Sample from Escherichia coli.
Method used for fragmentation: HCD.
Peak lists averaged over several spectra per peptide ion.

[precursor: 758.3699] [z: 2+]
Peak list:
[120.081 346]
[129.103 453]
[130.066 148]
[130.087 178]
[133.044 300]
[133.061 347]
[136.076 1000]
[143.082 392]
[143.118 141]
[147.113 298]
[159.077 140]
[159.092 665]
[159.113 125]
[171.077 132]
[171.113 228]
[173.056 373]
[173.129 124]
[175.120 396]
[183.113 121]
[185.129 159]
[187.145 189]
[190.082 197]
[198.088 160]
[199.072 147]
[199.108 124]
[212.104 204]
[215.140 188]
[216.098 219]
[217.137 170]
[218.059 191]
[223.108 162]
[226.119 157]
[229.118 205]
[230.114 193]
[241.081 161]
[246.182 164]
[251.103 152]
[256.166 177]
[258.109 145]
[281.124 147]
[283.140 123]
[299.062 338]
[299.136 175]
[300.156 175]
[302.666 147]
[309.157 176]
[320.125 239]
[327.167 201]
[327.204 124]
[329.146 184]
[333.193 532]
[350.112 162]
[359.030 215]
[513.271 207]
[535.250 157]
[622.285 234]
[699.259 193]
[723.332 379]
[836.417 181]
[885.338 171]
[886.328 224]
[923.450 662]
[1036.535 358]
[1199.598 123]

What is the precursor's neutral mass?
Using (m/z − 1.00728) × 2, the mass is 1514.725 Da.

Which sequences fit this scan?
AASSYLSLTSSDWK
Assignment confidence: 0.99

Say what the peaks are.
129.103 → y1-H2O
130.087 → y1-NH3
136.076 → immonium Y
143.082 → b2
147.113 → y1
159.092 → immonium W
212.104 → b3-H2O
230.114 → b3
299.136 → b4-H2O
333.193 → y2
535.250 → y4
622.285 → y5
723.332 → y6
836.417 → y7
923.450 → y8
1036.535 → y9
1199.598 → y10